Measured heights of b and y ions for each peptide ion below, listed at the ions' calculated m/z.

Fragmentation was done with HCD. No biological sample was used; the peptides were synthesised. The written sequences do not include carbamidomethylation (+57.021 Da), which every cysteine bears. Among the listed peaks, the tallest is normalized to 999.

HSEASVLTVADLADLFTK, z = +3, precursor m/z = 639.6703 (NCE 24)
147.113 77 y1
225.098 25 b2
248.160 136 y2
306.143 20 b6^2
362.685 132 b7^2
395.229 134 y3
413.209 410 b8^2
425.178 34 b4
462.743 220 b9^2
497.266 35 y9^2
498.261 194 b10^2
508.313 108 y4
512.210 52 b5
555.775 102 b11^2
597.324 26 y11^2
611.278 372 b6
612.317 75 b12^2
623.340 323 y5
647.836 46 b13^2
694.377 636 y6
705.349 23 b14^2
724.362 464 b7
761.891 19 b15^2
807.461 174 y7
825.410 386 b8
890.472 25 y17^2
922.488 832 y8
924.479 170 b9
993.525 999 y9
995.516 186 b10
1092.594 161 y10
1110.543 226 b11
1193.641 126 y11
1409.691 23 b14

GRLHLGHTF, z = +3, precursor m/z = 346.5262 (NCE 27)
166.086 666 y1
214.130 182 b2
231.111 9 y4^2
232.640 381 b4^2
267.134 344 y2
287.653 34 y5^2
289.182 53 b5^2
317.693 103 b6^2
327.214 104 b3
356.182 22 y6^2
386.222 629 b7^2
404.193 52 y3
412.724 12 y7^2
436.746 348 b8^2
461.214 151 y4
464.273 866 b4
574.298 132 y5
577.357 375 b5
634.378 999 b6
771.437 37 b7

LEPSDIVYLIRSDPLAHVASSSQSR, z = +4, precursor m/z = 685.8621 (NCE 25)
175.119 2 y1
243.134 358 b2
479.739 24 y9^2
515.257 9 y10^2
564.274 5 y5
570.968 5 y16^3
608.662 6 y17^3
620.326 177 y12^2
651.306 25 y6
663.017 27 y18^3
677.839 5 y13^2
696.039 36 y19^3
722.343 77 y7
733.734 20 y20^3
772.077 38 y21^3
784.413 3 b22^3
799.406 6 y15^2
801.087 49 y22^3
821.411 31 y8
833.438 999 y23^3
855.948 5 y16^2
856.467 5 b15^2
876.452 13 y24^3
912.490 4 y17^2
958.470 5 y9
994.021 8 y18^2
1043.556 4 y19^2

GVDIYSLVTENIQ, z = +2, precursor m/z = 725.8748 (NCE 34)
147.076 999 y1
157.097 195 b2
260.160 310 y2
272.124 670 b3
374.203 85 y3
385.208 187 b4
503.246 66 y4
548.271 55 b5
604.294 80 y5
635.304 75 b6
703.362 50 y6
748.388 80 b7
847.456 29 b8
1077.546 8 b10
1304.673 10 b12

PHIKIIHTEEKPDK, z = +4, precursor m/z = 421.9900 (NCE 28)
147.113 209 y1
180.100 191 y3^2
235.119 849 b2
238.653 38 b4^2
262.140 138 y2
295.195 123 b5^2
308.669 189 y5^2
328.498 108 y8^3
348.203 156 b3
351.737 55 b6^2
357.210 44 b9^3
359.193 697 y3
366.193 111 y9^3
400.224 36 b10^3
403.887 91 y10^3
420.266 159 b7^2
423.714 215 y7^2
446.586 61 y11^3
470.790 106 b8^2
476.298 106 b4
484.280 318 y12^3
487.287 113 y4
492.243 670 y8^2
513.616 247 b13^3
529.967 999 y13^3
535.311 255 b9^2
548.785 199 y9^2
589.382 73 b5
599.833 209 b10^2
605.327 270 y10^2
616.330 90 y5
663.880 56 b11^2
669.375 246 y11^2
725.917 51 y12^2
745.373 74 y6
846.420 121 y7

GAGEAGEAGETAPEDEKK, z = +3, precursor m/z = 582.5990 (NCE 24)
129.066 191 b2
186.087 92 b3
315.130 205 b4
373.190 100 y6^2
386.167 107 b5
408.709 36 y7^2
572.231 29 b7
587.783 130 y11^2
652.304 46 y12^2
680.815 822 y13^2
716.334 999 y14^2
745.373 173 y6
780.855 145 y15^2
809.366 905 y16^2

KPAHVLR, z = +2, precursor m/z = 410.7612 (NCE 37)
175.119 457 y1
262.669 383 y4^2
288.203 103 y2
387.271 278 y3
524.330 400 y4
595.367 499 y5
692.420 999 y6

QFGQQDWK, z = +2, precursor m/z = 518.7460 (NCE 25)
147.113 296 y1
276.134 153 b2
333.156 200 b3
333.192 904 y2
352.672 69 y5^2
381.182 181 y6^2
448.219 356 y3
454.717 65 y7^2
461.214 62 b4
576.278 603 y4
761.358 999 y6
890.379 24 b7
908.426 142 y7

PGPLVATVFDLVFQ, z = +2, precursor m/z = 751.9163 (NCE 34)
147.076 915 y1
155.081 29 b2
252.134 34 b3
294.145 999 y2
365.218 279 b4
393.213 16 y3
464.287 410 b5
535.324 328 b6
636.372 110 b7
735.440 123 b8
882.508 73 b9
997.535 450 b10
1110.619 174 b11
1209.688 71 b12

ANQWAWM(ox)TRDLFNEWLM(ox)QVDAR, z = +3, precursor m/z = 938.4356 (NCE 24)
175.119 325 y1
246.156 284 y2
314.146 396 b3
361.183 262 y3
571.262 297 b5
735.345 681 y6
848.429 514 y7
890.399 412 b14^2
955.465 235 y15^2
983.439 252 b15^2
1034.509 402 y8
1122.022 856 y17^2
1157.541 743 y18^2
1250.580 999 y19^2

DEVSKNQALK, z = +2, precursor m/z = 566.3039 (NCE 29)
147.113 520 y1
245.077 999 b2
260.197 98 y2
344.145 112 b3
394.735 108 y7^2
436.709 67 b8^2
444.269 704 y8^2
508.790 418 y9^2
573.336 331 y5
701.430 231 y6
788.462 997 y7
872.411 196 b8
887.531 293 y8
985.495 210 b9

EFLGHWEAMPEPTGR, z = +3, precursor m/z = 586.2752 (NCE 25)
175.119 13 y1
215.624 70 y4^2
277.118 27 b2
328.672 757 y6^2
333.188 13 y3
394.192 52 y7^2
430.241 556 y4
450.206 13 b7^2
485.725 51 b8^2
551.245 27 b9^2
559.283 76 y5
584.283 18 b5
599.771 6 b10^2
655.801 12 y11^2
656.336 999 y6
684.312 29 y12^2
740.854 89 y13^2
770.362 26 b6
787.377 35 y7
814.388 17 y14^2
858.414 25 y8
899.405 27 b7
970.442 351 b8
987.456 11 y9
1101.482 232 b9
1310.595 4 y11

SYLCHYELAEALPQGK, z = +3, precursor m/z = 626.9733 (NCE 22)
147.113 12 y1
204.134 55 y2
251.103 195 b2
271.668 20 y5^2
364.187 53 b3
371.708 74 y7^2
407.227 99 y8^2
429.246 999 y4
463.769 64 y9^2
477.195 154 b7^2
533.737 289 b8^2
542.330 317 y5
569.255 380 b9^2
613.367 677 y6
633.777 517 b10^2
669.295 461 b11^2
678.351 22 y12^2
725.837 120 b12^2
742.409 661 y7
758.367 225 y13^2
813.446 362 y8
814.909 790 y14^2
926.531 88 y9
953.382 291 b7
1066.466 348 b8
1137.503 220 b9
1266.546 67 b10
1337.583 159 b11

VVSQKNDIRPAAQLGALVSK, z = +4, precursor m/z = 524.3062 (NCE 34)
147.113 675 y1
199.144 457 b2
234.145 767 y2
333.213 399 y3
446.297 344 y4
517.334 251 y5
550.309 159 b16^3
560.997 276 y16^3
569.322 122 b10^2
574.356 999 y6
604.841 161 b11^2
632.694 663 y18^3
640.359 845 b12^2
662.409 411 y13^2
665.716 289 y19^3
687.440 342 y7
704.389 715 b13^2
776.944 353 y15^2
840.991 274 y16^2